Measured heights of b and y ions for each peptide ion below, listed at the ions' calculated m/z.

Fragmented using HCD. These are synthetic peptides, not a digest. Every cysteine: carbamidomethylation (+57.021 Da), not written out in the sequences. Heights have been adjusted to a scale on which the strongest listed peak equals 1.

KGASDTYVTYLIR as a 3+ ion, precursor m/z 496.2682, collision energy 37
175.119[0.240] y1
257.161[0.030] b3
288.203[0.150] y2
344.193[0.030] b4
401.287[0.380] y3
459.220[0.130] b5
560.267[0.310] b6
564.350[0.490] y4
665.398[1.000] y5
723.331[0.450] b7
764.466[0.260] y6
822.399[0.070] b8
927.530[0.020] y7

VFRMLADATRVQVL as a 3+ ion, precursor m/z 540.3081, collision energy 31
132.102[0.340] y1
231.170[0.100] y2
324.189[0.020] b5^2
359.707[0.020] b6^2
403.245[0.030] b3
417.221[0.040] b7^2
534.286[0.050] b4
581.313[0.090] b10^2
630.848[0.110] b11^2
647.370[0.040] b5
694.877[1.000] b12^2
715.446[0.070] y6
718.407[0.050] b6
744.411[0.370] b13^2
760.424[0.060] y13^2
786.483[0.050] y7
833.434[0.100] b7
901.510[0.070] y8
972.547[0.020] y9

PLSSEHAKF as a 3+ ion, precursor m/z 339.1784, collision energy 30
166.086[1.000] y1
183.113[0.120] y3^2
211.144[0.380] b2
251.642[0.290] y4^2
294.181[0.510] y2
298.176[0.160] b3
316.164[0.040] y5^2
326.158[0.350] b6^2
359.680[0.230] y6^2
361.677[0.120] b7^2
365.218[0.370] y3
385.208[0.100] b4
403.196[0.510] y7^2
459.738[0.100] y8^2
502.277[0.540] y4
514.251[0.120] b5
631.320[0.200] y5
651.310[0.070] b6
718.352[0.490] y6
805.384[0.910] y7

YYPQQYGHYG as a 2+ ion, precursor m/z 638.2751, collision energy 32
239.103[0.170] y2
327.134[0.110] b2
376.162[0.170] y3
426.685[0.020] y7^2
433.183[0.170] y4
475.212[1.000] y8^2
556.743[0.050] y9^2
596.246[0.250] y5
724.305[0.240] y6
852.363[0.140] y7
949.416[0.870] y8
1112.480[0.010] y9

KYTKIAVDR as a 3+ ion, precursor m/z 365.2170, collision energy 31
175.119[0.340] y1
195.111[0.020] y3^2
230.629[0.020] y4^2
287.171[0.020] y5^2
290.146[0.160] y2
292.166[0.040] b2
351.219[0.100] y6^2
389.214[0.330] y3
393.213[0.090] b3
401.743[0.060] y7^2
460.251[1.000] y4
483.274[0.100] y8^2
521.308[0.080] b4
573.336[0.340] y5
701.430[0.100] y6
802.478[0.030] y7

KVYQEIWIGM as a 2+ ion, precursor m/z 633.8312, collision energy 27
150.058[0.310] y1
207.080[0.650] y2
320.164[0.180] y3
391.234[0.030] b3
474.253[0.160] b7^2
506.243[0.100] y4
530.795[0.030] b8^2
559.306[0.020] b9^2
619.327[0.020] y5
648.335[0.100] b5
761.419[0.560] b6
947.499[1.000] b7
1060.583[0.620] b8
1117.604[0.160] b9

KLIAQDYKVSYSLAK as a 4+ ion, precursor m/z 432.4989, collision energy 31
147.113[0.847] y1
166.121[0.026] y3^2
209.637[0.077] y4^2
218.150[1.000] y2
242.186[0.231] b2
277.687[0.026] b5^2
291.168[0.051] y5^2
331.234[0.513] y3
355.270[0.821] b3
418.266[0.924] y4
426.307[0.590] b4
448.266[0.231] y8^2
529.798[0.205] y9^2
554.366[0.051] b5
573.830[0.154] b10^2
581.329[0.154] y5
587.311[0.205] y10^2
651.340[0.051] y11^2
668.361[0.385] y6
686.859[0.026] y12^2
767.430[0.333] y7
832.456[0.154] b7
895.525[0.077] y8
960.551[0.051] b8

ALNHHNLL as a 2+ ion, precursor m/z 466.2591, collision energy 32
132.102[0.080] y1
185.128[0.210] b2
245.186[0.100] y2
287.148[0.090] b5^2
299.171[0.020] b3
344.170[1.000] b6^2
374.198[0.070] y6^2
400.712[0.210] b7^2
430.741[0.040] y7^2
436.230[0.100] b4
496.288[0.190] y4
573.289[0.380] b5
633.347[0.100] y5
687.332[0.500] b6
747.390[0.160] y6
800.416[0.080] b7

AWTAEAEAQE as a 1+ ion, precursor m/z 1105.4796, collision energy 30
258.124[0.734] b2
276.119[0.372] y2
347.156[0.277] y3
359.171[0.787] b3
430.208[0.447] b4
476.199[0.106] y4
547.236[0.117] y5
559.251[1.000] b5
630.288[0.787] b6
759.331[0.873] b7
830.368[0.394] b8

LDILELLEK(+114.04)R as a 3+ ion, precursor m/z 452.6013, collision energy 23
175.119[0.070] y1
209.132[0.010] y2^2
229.118[0.610] b2
273.653[0.060] y3^2
330.195[0.240] y4^2
342.202[0.220] b3
386.737[0.170] y5^2
417.257[0.250] y2
451.259[0.170] y6^2
455.286[0.080] b4
507.801[0.600] y7^2
546.299[0.900] y3
564.343[1.000] y8^2
584.329[0.400] b5
621.856[0.830] y9^2
659.383[0.460] y4
697.413[0.310] b6
772.468[0.200] y5
810.497[0.020] b7
901.510[0.200] y6
1014.594[0.050] y7

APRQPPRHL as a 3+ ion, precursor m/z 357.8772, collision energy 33
132.102[0.280] y1
169.097[0.030] b2
213.135[0.210] y3^2
227.132[0.100] b4^2
261.661[0.030] y4^2
269.161[0.300] y2
275.658[0.070] b5^2
310.187[0.060] y5^2
325.198[0.330] b3
402.235[0.940] b7^2
425.262[0.390] y3
452.267[0.140] y7^2
453.257[0.560] b4
470.765[0.220] b8^2
500.794[1.000] y8^2
522.315[0.740] y4
550.310[0.040] b5
619.367[0.430] y5
647.362[0.030] b6
747.426[0.130] y6
803.464[0.140] b7

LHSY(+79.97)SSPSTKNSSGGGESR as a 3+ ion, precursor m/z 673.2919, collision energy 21
251.150[0.380] b2
262.151[0.170] y2
425.686[0.050] y9^2
562.258[0.030] y6
584.755[0.070] b10^2
632.300[0.090] y13^2
641.777[0.060] b11^2
649.290[0.080] y7
685.293[0.080] b12^2
719.332[0.020] y15^2
728.809[0.060] b13^2
736.322[0.060] y8
840.847[0.060] y16^2
850.365[0.120] y9
878.862[0.190] b17^2
884.363[1.000] y17^2
1040.408[0.020] b9

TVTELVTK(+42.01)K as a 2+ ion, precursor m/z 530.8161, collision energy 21
147.113[0.030] y1
201.123[0.530] b2
302.171[0.080] b3
317.218[0.030] y2
418.266[0.150] y3
430.758[0.320] y7^2
431.214[0.040] b4
480.292[0.020] y8^2
517.334[0.200] y4
544.298[0.060] b5
630.419[0.160] y5
643.366[0.030] b6
759.461[0.130] y6
860.509[1.000] y7

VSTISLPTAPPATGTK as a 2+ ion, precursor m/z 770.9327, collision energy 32
147.113[0.010] y1
187.108[0.020] b2
288.155[0.040] b3
305.182[0.010] y3
401.239[0.020] b4
406.230[0.040] y4
470.759[0.060] y10^2
488.271[0.030] b5
574.320[0.050] y6
601.356[0.020] b6
671.372[0.680] y7
742.409[0.110] y8
843.457[0.050] y9
940.510[1.000] y10
1053.594[0.080] y11
1140.626[0.120] y12